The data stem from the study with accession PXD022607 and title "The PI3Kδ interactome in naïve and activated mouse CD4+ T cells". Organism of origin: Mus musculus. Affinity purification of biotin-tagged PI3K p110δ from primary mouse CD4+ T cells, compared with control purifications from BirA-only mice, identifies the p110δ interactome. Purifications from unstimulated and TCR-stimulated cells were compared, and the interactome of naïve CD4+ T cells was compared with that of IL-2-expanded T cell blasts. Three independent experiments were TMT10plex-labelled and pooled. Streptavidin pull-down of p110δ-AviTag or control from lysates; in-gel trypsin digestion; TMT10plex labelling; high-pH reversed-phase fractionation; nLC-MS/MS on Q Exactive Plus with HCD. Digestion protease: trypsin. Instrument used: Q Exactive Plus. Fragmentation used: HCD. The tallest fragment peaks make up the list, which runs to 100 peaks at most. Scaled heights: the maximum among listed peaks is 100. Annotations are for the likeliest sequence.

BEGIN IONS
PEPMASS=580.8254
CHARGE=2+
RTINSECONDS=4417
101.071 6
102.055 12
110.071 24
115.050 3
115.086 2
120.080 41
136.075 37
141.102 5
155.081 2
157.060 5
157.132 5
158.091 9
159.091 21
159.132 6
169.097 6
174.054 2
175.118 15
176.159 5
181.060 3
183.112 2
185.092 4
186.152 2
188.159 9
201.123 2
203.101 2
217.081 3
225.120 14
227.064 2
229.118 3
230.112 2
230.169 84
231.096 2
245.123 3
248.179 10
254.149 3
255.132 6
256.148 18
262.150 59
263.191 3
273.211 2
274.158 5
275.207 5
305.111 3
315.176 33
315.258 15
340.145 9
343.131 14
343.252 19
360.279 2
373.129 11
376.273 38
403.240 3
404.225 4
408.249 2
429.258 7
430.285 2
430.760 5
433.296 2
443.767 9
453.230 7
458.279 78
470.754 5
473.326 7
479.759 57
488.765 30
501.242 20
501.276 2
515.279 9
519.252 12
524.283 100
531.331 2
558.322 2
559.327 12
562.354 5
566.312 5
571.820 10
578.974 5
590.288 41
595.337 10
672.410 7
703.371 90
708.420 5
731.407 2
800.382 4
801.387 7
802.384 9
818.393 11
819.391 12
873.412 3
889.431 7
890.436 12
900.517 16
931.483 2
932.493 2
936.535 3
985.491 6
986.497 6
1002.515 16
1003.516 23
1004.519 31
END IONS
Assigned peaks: y(3) at 340.145 | y(4) at 453.230 | y(5) at 566.312 | y(6) at 703.371 | y(7) at 818.393 | b(1) at 343.252 | b(2) at 458.279 | b(3) at 595.337 | b(4) at 708.420 | b(6)^2+ at 479.759 | b(7)^2+ at 515.279 | y(7)-H2O at 800.382 | b(6)-H2O^2+ at 470.754 | a(1) at 315.258 | a(2) at 430.285 | prec-H2O^2+ at 571.820 | int(HILD(na)) at 501.242 | imm(H) at 110.071 | whole tag at 230.169
Peptide candidates:
1. (tmt)-IDHILDAL with a sodium ion in place of a proton (+21.982 Da) (unlocalised) (confidence 90%)
Source protein: Dolichyl-diphosphooligosaccharide--protein glycosyltransferase subunit 1 (Rpn1, Q91YQ5)
Species: Mus musculus
Observed mass: 1159.636 Da